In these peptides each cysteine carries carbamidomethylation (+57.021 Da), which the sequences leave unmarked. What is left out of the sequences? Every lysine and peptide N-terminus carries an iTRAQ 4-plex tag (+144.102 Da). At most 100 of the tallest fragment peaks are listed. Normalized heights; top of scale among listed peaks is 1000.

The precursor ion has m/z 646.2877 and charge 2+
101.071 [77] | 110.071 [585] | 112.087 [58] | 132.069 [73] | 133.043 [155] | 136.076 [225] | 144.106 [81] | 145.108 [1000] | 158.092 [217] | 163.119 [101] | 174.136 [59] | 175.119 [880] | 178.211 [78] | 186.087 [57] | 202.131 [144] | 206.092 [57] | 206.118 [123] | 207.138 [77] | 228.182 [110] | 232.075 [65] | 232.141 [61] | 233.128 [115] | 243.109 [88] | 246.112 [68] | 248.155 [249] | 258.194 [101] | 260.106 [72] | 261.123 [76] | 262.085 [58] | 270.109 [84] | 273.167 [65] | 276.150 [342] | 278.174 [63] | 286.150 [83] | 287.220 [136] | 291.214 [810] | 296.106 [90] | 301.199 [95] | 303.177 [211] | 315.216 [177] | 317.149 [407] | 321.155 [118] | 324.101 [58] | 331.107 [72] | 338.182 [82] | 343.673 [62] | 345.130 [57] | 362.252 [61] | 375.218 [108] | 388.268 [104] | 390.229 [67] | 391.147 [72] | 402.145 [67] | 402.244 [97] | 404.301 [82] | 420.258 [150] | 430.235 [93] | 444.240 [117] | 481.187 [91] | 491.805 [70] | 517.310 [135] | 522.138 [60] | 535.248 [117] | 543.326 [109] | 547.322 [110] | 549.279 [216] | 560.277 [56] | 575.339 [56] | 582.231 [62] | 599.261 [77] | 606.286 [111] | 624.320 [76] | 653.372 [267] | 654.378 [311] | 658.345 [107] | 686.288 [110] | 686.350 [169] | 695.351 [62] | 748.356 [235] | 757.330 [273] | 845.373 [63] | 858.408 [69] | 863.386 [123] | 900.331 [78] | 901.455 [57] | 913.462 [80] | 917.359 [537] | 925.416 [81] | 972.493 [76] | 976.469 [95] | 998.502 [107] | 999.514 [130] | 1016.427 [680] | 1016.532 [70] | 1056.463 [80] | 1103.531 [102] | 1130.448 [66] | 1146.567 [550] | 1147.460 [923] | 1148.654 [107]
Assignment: MVCASTCYR - secure, 99%
Mods: only the fixed ones
Formula: C49[13C]3H86N15[15N]O16S3
Error: -2.5 ppm
Bonds covered: 7 of 8
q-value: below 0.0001
Protein match: Serine--tRNA ligase, mitochondrial (Sars2, Q9JJL8)
Protein positions: 322-330
Measured neutral mass: 1290.561 Da
Order not shown by the fragments: T6-C7
Assignments:
145.11,tag ion
175.12,y1
1016.43,y8
917.36,y7
276.15,b1
757.33,y6
248.16,a1
136.08,imm Y
158.09,y1-NH3
133.04,imm C(cam)
321.16,y2-NH3
535.25,b3
606.29,b4
686.29,y5
375.22,b2
481.19,y3-NH3
338.18,y2
900.33,y7-NH3
599.26,y4
582.23,y4-NH3
112.09,imm R-NH3

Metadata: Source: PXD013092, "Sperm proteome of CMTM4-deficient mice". The sample under study is from Mus musculus. The sample: material: sperm; itraq mix: Cmtm4 knockout and wild type. Digestion enzyme: trypsin. What were the spectra measured on? Q Exactive.